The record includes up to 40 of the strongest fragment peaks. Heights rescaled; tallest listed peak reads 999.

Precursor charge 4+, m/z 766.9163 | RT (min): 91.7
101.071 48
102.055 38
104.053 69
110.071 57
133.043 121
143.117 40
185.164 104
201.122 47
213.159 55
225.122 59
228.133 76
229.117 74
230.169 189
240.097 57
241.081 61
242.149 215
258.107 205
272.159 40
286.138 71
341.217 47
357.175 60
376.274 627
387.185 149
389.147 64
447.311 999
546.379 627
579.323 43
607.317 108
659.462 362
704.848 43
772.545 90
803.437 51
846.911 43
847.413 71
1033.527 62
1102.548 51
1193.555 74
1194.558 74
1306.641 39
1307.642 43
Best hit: LQVEHPVTEC[+57.0215]ITGLDLVQEMILVAK[+229.1629]
Posterior probability: 99%
Modified residues: carbamidomethylation on C10 and a TMT 6/10/11-plex tag on K25
Elemental formula: C133[13C]4H231N32[15N]O41S2
Error: -6.2 ppm
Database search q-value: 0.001
Species: Mus musculus
Precursor neutral mass: 3063.636 Da
Identified fragments: y1 at 376.27, y2 at 447.31, y3 at 546.38, y4 at 659.46, y5 at 772.55, b2 at 242.15, b3 at 341.22, b5 at 607.32, b7 at 803.44, b9 at 1033.53, b10 at 1193.56, b11 at 1306.64, b15^2 at 846.91, b2-NH3 at 225.12, a5 at 579.32, LV-CO internal at 185.16, VT internal at 201.12, LV internal at 213.16, QV internal at 228.13, VE internal at 229.12, QE-H2O internal at 240.10, QE internal at 258.11, ITG internal at 272.16, GLD internal at 286.14, QVE internal at 357.18, TGLD internal at 387.19, QEM internal at 389.15, immonium Q at 101.07, immonium E at 102.06, immonium M at 104.05, immonium H at 110.07, immonium C(cam) at 133.04, whole tag at 230.17, b15^2 13C at 847.41, b10 13C at 1194.56, b11 13C at 1307.64

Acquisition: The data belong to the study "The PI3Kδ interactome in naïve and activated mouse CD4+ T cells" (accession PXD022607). The sample derives from Mus musculus. Recorded for this sample: material: CD4+ T cell blasts; extract: streptavidin affinity purification; mixed: p110δ-AviTag vs control pull-down, unstimulated vs TCR-stimulated. Digestion was done with trypsin. Spectra from Q Exactive Plus, fragmentation method HCD.